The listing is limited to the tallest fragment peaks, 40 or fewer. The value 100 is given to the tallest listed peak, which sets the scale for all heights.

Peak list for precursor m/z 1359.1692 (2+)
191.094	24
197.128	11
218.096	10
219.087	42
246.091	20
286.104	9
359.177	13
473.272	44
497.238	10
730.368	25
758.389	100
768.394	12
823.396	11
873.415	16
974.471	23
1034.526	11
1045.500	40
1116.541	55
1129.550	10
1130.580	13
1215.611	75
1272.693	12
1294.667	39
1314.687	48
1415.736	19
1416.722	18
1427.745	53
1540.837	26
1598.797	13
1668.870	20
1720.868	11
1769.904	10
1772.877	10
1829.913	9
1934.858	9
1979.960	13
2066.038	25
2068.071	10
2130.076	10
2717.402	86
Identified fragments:
473.27 y4
758.39 y7
873.42 y8
974.47 y9
1045.50 y10
1116.54 y11
1215.61 y12
1314.69 y13
1427.75 y14
1540.84 y15
1668.87 y17
2130.08 y21
1129.55 y23++
246.09 b2
359.18 b3
218.10 a2
Rank 1: NMITGAAQM(ox)DGAILVVAATDGPMPQTK [99%]
Mods: oxidation on M9
Precursor mass error: +0.2 ppm
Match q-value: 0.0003
From protein: Elongation factor Tu (tuf2, A0ABY3Z539)
Residues: 93-119
Taxon: Streptomyces rimosus
Measured neutral mass: 2716.324 Da
Residues the ladder does not order: N1-M2, G5-A6, A7-D10, G11-A12, G21-M23, P24-K27

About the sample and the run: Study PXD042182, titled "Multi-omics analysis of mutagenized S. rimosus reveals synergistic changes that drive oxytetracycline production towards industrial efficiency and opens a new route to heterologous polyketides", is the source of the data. Organism of origin: Streptomyces rimosus subsp. rimosus. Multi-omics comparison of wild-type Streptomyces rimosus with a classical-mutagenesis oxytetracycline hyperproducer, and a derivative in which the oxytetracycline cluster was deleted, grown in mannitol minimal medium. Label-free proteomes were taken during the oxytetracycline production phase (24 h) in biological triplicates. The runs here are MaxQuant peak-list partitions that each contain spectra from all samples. Sample conditions: material: cells. Enzymatic digestion was performed using trypsin. Spectra were acquired on Q Exactive HF. Note that fragments of known charge are reported as if singly charged.